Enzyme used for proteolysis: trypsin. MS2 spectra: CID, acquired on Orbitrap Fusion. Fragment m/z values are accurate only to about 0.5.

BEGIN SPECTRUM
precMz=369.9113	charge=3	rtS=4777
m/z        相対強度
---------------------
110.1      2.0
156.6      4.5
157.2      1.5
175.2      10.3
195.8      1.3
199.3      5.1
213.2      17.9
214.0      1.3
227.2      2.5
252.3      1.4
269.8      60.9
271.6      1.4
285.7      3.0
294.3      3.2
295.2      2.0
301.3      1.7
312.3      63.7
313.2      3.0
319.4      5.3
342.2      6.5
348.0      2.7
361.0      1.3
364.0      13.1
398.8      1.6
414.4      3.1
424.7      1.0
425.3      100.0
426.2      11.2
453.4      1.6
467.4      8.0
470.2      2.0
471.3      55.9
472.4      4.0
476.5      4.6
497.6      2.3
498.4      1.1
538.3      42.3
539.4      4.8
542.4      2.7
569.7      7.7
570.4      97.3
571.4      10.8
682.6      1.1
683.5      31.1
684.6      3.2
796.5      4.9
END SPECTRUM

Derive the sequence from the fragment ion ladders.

Precursor m/z = 369.9113, charge = 3+, neutral mass = 1106.712 Da.

y ladder (C-terminus first), start = water + proton (19.018):
y1 175.2: +156.2 = R
y2 312.3: +137.1 = H
y3 425.3: +113.0 = L/I
y4 538.3: +113.0 = L/I
Intact peptide (MH+) less the final y ion: 569.4 = unidentified residues

The b series is read from the N-terminus and starts from a proton (1.007):
b2 414.4: +413.4 = a gap that could be A + L/I, or P + S, after taking off the terminal +229.16
b3 471.3: +56.9 = G
b4 570.4: +99.1 = V
b5 683.5: +113.1 = L/I
b6 796.5: +113.0 = L/I
The gap from the last b ion to the whole peptide (MH+, less water) is 293.2, which corresponds to a gap that could be H + R

Putting the steps together: <gap 413.4>GVLLHR. This is not a full sequence. Mass does not tell L from I, so L stands for either.

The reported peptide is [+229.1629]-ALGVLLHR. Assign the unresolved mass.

413.4: [+229.1629]-AL, 413.284 by calculation
Peptide mass: 1106.713 Da (calculated).

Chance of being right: 99%
Annotated peaks: 110.1 [imm. H], 156.6 [y2^2], 175.2 [y1], 213.2 [y3^2 or y5^3], 269.8 [y4^2], 285.7 [b4^2], 294.3 [y2-18], 312.3 [y2], 319.4 [y5^2], 342.2 [b5^2], 348.0 [y6^2], 364.0 [precursor-18^3], 414.4 [b2], 425.3 [y3], 426.2 [y3 M+1], 467.4 [b7^2], 471.3 [b3], 472.4 [b3 M+1], 538.3 [y4], 539.4 [y4 M+1], 570.4 [b4], 571.4 [b4 M+1], 683.5 [b5], 684.6 [b5 M+1], 796.5 [b6]